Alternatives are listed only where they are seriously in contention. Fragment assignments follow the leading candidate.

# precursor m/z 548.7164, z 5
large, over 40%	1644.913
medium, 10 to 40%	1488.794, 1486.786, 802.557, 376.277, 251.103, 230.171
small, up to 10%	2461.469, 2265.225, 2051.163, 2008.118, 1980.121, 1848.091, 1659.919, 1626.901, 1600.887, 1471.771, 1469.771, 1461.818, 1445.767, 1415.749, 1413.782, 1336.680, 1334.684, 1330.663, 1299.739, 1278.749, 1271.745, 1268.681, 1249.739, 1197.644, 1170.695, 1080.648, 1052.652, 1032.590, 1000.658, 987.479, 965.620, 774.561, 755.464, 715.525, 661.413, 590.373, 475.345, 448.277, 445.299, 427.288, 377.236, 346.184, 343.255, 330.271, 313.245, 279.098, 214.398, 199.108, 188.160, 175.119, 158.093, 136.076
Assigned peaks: 376.277 (y1); 475.345 (y2); 590.373 (y3); 661.413 (y4); 1249.739 (y7); 1461.818 (y9); 1659.919 (y11); 2461.469 (y14); 279.098 (b2); 1080.648 (b5); 1278.749 (b7); 1848.091 (b10); 2008.118 (b11); 2265.225 (b14); 251.103 (a2); 1052.652 (a5); 1980.121 (a11); 802.557 (SK(+229.16)K(+229.16) internal); 965.620 (YSK(+229.16)K(+229.16) internal); 136.076 (immonium Y); 230.171 (intact tag)
Best match: DYSK(+229.16)K(+229.16)PTPDK(+229.16)C(+57.02)AADVK(+229.16)
Confidence in the match: 0.99
Modified residues: a TMT 6/10/11-plex tag on K4, a TMT 6/10/11-plex tag on K5, a TMT 6/10/11-plex tag on K10, carbamidomethylation on C11 and a TMT 6/10/11-plex tag on K16 | Molecular formula: C110[13C]16H207N25[15N]4O35S | Precursor mass error: +0.3 ppm | Intensity explained: 33% | Taxon: Homo sapiens | Stretches of unproven order: D1-Y2, S3-K5, P6-T7, P8-D9

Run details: Sample species: Homo sapiens. Conditions of this sample: strain: iPSC line with NKX2-1 GFP and SFTPC tdTomato reporters; material: iPSC-derived alveolar epithelial type 2 cells; genotype: doxycycline-inducible KRAS G12D in AAVS1; extract: whole proteome; tmt mix: doxycycline vs vehicle. The enzyme used for digestion was trypsin. Recorded on Q Exactive HF-X. These are deconvoluted peaks, so an ion of higher charge, the precursor included, can appear at its 1+ m/z.